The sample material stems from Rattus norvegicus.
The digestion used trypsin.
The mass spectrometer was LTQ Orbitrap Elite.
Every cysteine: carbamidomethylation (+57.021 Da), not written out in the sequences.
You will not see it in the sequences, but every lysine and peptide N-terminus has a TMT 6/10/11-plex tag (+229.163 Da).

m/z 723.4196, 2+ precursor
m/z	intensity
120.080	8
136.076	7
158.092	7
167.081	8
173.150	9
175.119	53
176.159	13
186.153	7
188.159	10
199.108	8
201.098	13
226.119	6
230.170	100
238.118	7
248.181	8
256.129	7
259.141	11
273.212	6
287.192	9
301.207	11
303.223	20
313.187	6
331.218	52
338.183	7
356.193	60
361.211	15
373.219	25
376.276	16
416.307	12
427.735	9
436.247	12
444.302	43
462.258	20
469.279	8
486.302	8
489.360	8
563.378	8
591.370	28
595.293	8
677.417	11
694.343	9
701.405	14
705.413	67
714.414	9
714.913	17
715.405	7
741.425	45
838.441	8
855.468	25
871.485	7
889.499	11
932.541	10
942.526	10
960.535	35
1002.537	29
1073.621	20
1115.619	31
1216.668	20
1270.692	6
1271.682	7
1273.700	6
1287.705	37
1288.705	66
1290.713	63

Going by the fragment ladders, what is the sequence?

The neutral mass is 1444.825 Da for the 2+ precursor at m/z 723.4196.

The y ladder begins at 19.018 (water plus a proton) and is read from the C-terminus:
y1 175.119: +156.101 = R
y3 373.219: +198.100 = a gap, perhaps P + T
y4 486.302: +113.083 = L/I
y ion 741.425: +255.123 = a gap, left open
y ion 855.468: +114.043 = N
y ion 1002.537: +147.069 = F
y ion 1115.619: +113.082 = L/I
Final y -> MH+: 330.21 = T with the terminal +229.16

b series, reading in from the N-terminus, initial value a proton (1.007):
b1 331.218: +330.211 = T with the terminal +229.16
b2 444.302: +113.084 = L/I
b3 591.370: +147.068 = F
b4 705.413: +114.043 = N
b6 889.499: +184.086 = a gap, perhaps P + S
b7 960.535: +71.036 = A
b8 1073.621: +113.086 = L/I
(MH+ - H2O) less the final b ion: 354.20 = a gap, left open

Sequence with mass gaps: TLFN[184.086]AL[198.100]R. L stands for leucine or isoleucine, which have the same mass.

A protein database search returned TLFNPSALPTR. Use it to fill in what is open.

184.086 = PS (calculated 184.085)
198.100 = PT (calculated 198.100)
Total: 1444.824 Da calculated, 1444.825 Da from the precursor.

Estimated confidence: almost certain, 99%
Peaks accounted for: 120.080 imm(F), 158.092 y1-17, 175.119 y1, 199.108 int(PT), 230.170 tag ion, 238.118 int(PSA-18), 256.129 int(PSA), 259.141 y2-17, 303.223 a1, 331.218 b1, 356.193 y3-17, 373.219 y3, 416.307 a2, 444.302 b2, 469.279 y4-17, 486.302 y4, 563.378 a3, 591.370 b3, 677.417 a4, 705.413 b4, 714.414 p-18^2+, 714.913 p-17^2+, 741.425 y7, 838.441 y8-17, 855.468 y8, 871.485 b6-18, 889.499 b6, 932.541 a7, 942.526 b7-18, 960.535 b7, 1002.537 y9, 1073.621 b8, 1115.619 y10